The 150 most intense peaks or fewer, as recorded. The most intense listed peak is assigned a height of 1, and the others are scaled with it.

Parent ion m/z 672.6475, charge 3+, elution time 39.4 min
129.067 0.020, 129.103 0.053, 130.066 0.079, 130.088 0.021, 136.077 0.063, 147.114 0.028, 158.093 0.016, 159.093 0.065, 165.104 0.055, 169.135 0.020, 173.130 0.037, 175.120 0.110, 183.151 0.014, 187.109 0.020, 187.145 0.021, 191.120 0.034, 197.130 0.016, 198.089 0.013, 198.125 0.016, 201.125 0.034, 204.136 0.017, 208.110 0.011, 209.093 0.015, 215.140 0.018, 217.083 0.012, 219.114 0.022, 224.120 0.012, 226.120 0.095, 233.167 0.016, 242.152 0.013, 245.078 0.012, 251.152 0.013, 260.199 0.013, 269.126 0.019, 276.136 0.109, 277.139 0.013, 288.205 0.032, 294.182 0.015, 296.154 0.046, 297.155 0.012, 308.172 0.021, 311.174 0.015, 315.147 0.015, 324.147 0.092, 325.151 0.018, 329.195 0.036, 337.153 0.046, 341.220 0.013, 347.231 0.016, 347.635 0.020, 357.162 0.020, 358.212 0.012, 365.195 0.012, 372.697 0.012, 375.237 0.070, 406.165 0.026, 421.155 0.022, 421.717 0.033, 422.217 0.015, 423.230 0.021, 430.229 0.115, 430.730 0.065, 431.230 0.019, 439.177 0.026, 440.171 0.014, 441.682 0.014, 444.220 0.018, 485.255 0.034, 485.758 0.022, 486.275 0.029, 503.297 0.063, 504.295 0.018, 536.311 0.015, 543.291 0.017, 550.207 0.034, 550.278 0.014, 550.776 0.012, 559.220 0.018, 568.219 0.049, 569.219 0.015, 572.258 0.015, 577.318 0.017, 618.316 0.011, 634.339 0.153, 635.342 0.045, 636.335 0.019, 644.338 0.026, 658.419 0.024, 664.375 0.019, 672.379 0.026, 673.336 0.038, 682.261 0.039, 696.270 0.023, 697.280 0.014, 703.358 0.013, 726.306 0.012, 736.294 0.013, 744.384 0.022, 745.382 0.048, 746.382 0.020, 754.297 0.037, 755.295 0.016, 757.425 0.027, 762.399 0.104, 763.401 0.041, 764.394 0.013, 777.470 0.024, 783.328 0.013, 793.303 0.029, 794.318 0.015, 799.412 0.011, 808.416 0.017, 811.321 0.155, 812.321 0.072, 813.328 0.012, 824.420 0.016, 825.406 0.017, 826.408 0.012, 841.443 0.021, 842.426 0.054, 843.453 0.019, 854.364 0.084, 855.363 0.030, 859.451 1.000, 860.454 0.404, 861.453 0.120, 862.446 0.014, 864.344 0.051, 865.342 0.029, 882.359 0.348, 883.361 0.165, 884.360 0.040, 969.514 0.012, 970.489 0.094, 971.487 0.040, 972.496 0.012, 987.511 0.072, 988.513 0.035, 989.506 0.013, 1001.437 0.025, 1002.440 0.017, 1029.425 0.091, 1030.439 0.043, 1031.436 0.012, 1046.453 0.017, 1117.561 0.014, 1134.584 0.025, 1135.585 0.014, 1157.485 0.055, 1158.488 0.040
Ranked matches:
#1 HWN[Deamidated]EWGAFQPQMQSLR (near certain, 99%)
PTMs: deamidation on N3
Elemental formula: C91H126N26O25S
Error: +4.9 ppm
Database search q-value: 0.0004
Organism: Homo sapiens
Precursor neutral mass: 2014.921 Da
Residues the ladder does not order: H1-W2
Annotation:
129.067  internal GA
158.093  y_1-NH3
159.093  W immonium
173.130  internal SL-CO
175.120  y_1
191.120  internal AF-CO
198.125  internal QP-CO
201.125  internal SL
217.083  internal N[Deamidated]E-CO
219.114  internal AF
226.120  internal QP
245.078  internal N[Deamidated]E
276.136  internal FQ
277.139  internal FQ isotope
288.205  y_2
296.154  a_2
297.155  a_2 isotope
315.147  internal WGA
324.147  b_2
325.151  b_2 isotope
357.162  internal PQM
358.212  y_3-NH3
372.697  y_6-H2O^2
375.237  y_3
406.165  b_6^2
421.717  y_7-NH3^2
422.217  y_7-NH3^2 isotope
430.229  y_7^2
430.730  y_7^2 isotope
431.230  y_7^2 2nd isotope
439.177  b_3
441.682  b_7^2
485.255  y_8-H2O^2
485.758  y_8-H2O^2 isotope
486.275  y_4-NH3
503.297  y_4
550.207  b_4-H2O
568.219  b_4
569.219  b_4 isotope
572.258  internal PQMQS
634.339  y_5
635.342  y_5 isotope
726.306  a_5
736.294  b_5-H2O
744.384  y_6-H2O
754.297  b_5
755.295  b_5 isotope
762.399  y_6
763.401  y_6 isotope
783.328  a_6
811.321  b_6
812.321  b_6 isotope
813.328  b_6 2nd isotope
841.443  y_7-H2O
842.426  y_7-NH3
854.364  a_7
855.363  a_7 isotope
859.451  y_7
860.454  y_7 isotope
861.453  y_7 2nd isotope
864.344  b_7-H2O
865.342  b_7-H2O isotope
882.359  b_7
883.361  b_7 isotope
884.360  b_7 2nd isotope
970.489  y_8-NH3
971.487  y_8-NH3 isotope
972.496  y_8-NH3 2nd isotope
987.511  y_8
988.513  y_8 isotope
1001.437  a_8
1002.440  a_8 isotope
1029.425  b_8
1117.561  y_9-NH3
1134.584  y_9
1135.585  y_9 isotope
1157.485  b_9
1158.488  b_9 isotope

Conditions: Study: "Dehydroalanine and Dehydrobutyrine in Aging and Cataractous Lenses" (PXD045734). Source species: Homo sapiens. The sample: material: lens fiber cells; extract: urea-insoluble fraction. The enzyme used for digestion was trypsin. MS/MS on Q Exactive, fragmentation by HCD.